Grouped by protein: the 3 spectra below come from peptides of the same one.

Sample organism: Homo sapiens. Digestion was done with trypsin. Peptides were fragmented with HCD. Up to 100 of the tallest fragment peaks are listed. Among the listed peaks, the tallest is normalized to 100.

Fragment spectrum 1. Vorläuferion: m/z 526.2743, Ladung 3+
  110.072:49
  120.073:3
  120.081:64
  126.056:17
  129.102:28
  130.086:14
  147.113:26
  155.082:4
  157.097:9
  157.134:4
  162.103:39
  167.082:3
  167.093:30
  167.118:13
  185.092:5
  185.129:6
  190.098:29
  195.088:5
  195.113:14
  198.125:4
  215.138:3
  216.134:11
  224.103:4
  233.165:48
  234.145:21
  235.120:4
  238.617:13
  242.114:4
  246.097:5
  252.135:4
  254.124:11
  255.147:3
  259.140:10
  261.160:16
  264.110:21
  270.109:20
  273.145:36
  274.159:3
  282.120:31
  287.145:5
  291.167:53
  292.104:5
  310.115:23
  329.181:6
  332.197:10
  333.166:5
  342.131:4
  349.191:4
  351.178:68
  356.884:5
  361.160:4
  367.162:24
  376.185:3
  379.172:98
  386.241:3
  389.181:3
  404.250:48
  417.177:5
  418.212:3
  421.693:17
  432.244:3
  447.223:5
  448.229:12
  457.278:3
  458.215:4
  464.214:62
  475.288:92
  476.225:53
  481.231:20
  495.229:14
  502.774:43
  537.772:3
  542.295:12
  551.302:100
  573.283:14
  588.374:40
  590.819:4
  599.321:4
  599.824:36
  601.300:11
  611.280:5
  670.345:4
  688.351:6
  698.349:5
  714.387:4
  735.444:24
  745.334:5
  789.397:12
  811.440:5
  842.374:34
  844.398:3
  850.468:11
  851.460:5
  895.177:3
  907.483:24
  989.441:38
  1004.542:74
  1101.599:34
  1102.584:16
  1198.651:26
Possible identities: {"PSGHPPPGDFIALGSK": "99%"}
Annotated peaks:
- 110.072: imm(H)
- 120.081: imm(F)
- 129.102: y1-H2O
- 130.086: y1-NH3
- 147.113: y1
- 155.082: internal PG
- 157.097: a2
- 157.134: internal IA-CO
- 167.082: b2-H2O
- 167.093: internal GH-CO
- 167.118: internal PP-CO
- 185.092: b2
- 185.129: internal IA
- 195.088: internal GH
- 195.113: internal PP
- 216.134: y2-H2O
- 224.103: b3-H2O
- 233.165: internal FI-CO
- 234.145: y2
- 235.120: internal HP
- 238.617: b5^2
- 242.114: b3
- 252.135: internal PPG
- 261.160: internal FI
- 264.110: internal SGH-H2O
- 270.109: internal PGD
- 282.120: internal SGH
- 287.145: b6^2
- 291.167: y3
- 329.181: internal ALGS
- 332.197: internal FIA
- 351.178: a4
- 361.160: b4-H2O
- 367.162: internal PPGD
- 376.185: internal DFI
- 379.172: b4
- 386.241: y4-H2O
- 404.250: y4
- 417.177: internal PGDF
- 421.693: b9^2
- 447.223: internal DFIA
- 448.229: a5
- 457.278: y5-H2O
- 458.215: b5-H2O
- 464.214: internal PPPGD
- 475.288: y5
- 476.225: b5
- 495.229: b10^2
- 502.774: y10^2
- 542.295: y11-H2O^2
- 551.302: y11^2
- 573.283: b6
- 588.374: y6
- 590.819: y12-H2O^2
- 599.824: y12^2
- 601.300: internal PGDFIA
- 611.280: internal PPPGDF
- 688.351: y14-NH3^2
- 735.444: y7
- 842.374: b9
- 850.468: y8
- 907.483: y9
- 989.441: b10
- 1004.542: y10
- 1101.599: y11
- 1198.651: y12

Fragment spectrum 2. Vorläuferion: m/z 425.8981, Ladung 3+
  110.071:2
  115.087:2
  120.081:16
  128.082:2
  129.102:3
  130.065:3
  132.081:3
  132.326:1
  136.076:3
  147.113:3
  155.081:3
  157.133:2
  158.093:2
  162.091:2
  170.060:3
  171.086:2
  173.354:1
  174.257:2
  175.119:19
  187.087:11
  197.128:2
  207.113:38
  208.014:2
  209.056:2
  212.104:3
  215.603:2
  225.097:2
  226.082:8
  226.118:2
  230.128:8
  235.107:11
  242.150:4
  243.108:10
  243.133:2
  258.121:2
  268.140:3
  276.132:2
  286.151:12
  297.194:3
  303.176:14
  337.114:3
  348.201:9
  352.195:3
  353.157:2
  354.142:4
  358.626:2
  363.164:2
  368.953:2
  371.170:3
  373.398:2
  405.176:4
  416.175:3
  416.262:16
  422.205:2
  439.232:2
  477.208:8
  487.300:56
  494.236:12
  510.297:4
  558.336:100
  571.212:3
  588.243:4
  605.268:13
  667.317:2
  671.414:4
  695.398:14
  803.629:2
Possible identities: {"SFQNQIAAIQR": "99%"}
Annotated peaks:
- 120.081: imm(F)
- 158.093: y1-NH3
- 175.119: y1
- 207.113: a2
- 235.107: b2
- 242.150: internal QI
- 243.108: internal QN
- 276.132: internal FQ
- 286.151: y2-NH3
- 303.176: y2
- 363.164: b3
- 371.170: internal QNQ
- 416.262: y3
- 477.208: b4
- 487.300: y4
- 558.336: y5
- 588.243: b5-NH3
- 605.268: b5
- 671.414: y6

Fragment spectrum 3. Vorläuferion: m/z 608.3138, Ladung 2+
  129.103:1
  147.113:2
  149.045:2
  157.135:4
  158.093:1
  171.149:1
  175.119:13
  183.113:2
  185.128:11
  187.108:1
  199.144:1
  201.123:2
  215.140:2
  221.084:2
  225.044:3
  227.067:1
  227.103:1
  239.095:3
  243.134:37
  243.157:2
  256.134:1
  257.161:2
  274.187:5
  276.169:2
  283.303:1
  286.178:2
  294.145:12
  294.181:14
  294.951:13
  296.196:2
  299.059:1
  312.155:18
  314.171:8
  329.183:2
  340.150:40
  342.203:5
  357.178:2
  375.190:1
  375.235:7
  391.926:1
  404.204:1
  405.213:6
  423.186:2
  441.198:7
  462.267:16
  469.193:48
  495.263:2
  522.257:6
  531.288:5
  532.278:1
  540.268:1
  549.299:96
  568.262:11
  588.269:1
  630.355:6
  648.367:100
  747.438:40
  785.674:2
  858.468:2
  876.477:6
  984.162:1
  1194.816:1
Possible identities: {"[-17.0265]-QDLEVVSSTVR": "99%"}
Annotated peaks:
- 158.093: y1-NH3
- 171.149: internal VV-CO
- 175.119: y1
- 183.113: internal TV-H2O
- 187.108: internal VS
- 199.144: internal VV
- 201.123: internal TV
- 215.140: internal LE-CO
- 227.067: b2
- 243.134: internal LE
- 257.161: y2-NH3
- 274.187: y2
- 286.178: internal VVS
- 312.155: a3
- 340.150: b3
- 342.203: internal LEV
- 375.190: internal VSST
- 375.235: y3
- 441.198: a4
- 462.267: y4
- 469.193: b4
- 531.288: y5-H2O
- 532.278: y5-NH3
- 540.268: a5
- 549.299: y5
- 568.262: b5
- 630.355: y6-H2O
- 648.367: y6
- 747.438: y7
- 858.468: y8-H2O
- 876.477: y8

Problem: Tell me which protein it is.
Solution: Integrator complex subunit 1 (INTS1, Q8N201).